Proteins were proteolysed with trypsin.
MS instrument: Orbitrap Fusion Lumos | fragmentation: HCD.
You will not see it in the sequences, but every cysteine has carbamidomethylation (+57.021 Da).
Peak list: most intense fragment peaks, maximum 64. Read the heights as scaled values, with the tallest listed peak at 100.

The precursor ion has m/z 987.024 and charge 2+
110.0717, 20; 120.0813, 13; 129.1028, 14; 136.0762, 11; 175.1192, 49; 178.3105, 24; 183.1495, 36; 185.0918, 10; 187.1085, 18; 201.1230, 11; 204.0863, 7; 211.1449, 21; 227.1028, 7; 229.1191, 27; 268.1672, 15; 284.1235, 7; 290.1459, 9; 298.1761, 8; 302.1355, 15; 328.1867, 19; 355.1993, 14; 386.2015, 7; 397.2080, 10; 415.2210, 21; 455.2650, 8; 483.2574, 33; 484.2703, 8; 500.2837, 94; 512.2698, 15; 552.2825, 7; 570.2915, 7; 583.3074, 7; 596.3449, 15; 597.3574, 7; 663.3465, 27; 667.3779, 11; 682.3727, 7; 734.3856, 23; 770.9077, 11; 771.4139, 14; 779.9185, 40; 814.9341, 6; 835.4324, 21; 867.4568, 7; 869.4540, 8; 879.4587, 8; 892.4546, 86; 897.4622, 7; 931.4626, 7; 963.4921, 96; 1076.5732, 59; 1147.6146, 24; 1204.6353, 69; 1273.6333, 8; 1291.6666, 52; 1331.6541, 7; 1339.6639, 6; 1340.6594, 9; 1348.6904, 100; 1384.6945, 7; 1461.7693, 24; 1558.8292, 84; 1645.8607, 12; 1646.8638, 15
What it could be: {"LDVSPLGSGALAGTAYPIDR": "99%"}
Modified residues: none; Chemical formula: C87H141N23O29; Matched intensity: 85%; Bonds covered: 17 of 19; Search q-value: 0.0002
Marked peaks: 1348.6904 y14+; 963.4921 y9+; 500.2837 y4+; 892.4546 y8+; 1558.8292 y16+; 1204.6353 y12+; 1076.5732 y10+; 1291.6666 y13+; 175.1192 y1+; 779.9185 y16++; 183.1495 PL-CO internal; 483.2574 y4-NH3+; 663.3465 y5+; 229.1191 b2+; 1147.6146 y11+; 1461.7693 y15+; 734.3856 y6+; 835.4324 y7+; 415.2210 b4+; 211.1449 PL internal; 328.1867 b3+; 187.1085 VS internal; 268.1672 PLG internal; 1646.8638 y17+ isotope; 302.1355 DVS internal; 512.2698 b5+; 355.1993 SPLG internal; 771.4139 y16-H2O++ isotope; 1645.8607 y17+; 770.9077 y16-H2O++; 136.0762 Imm-Y; 201.1230 a2+; 397.2080 b4-H2O+; 185.0918 SP internal; 290.1459 y2+; 298.1761 SPL internal; 879.4587 b10-H2O+; 897.4622 b10+; 284.1235 DVS-H2O internal; 1331.6541 y14-NH3+; 682.3727 b7+; 386.2015 y3-NH3+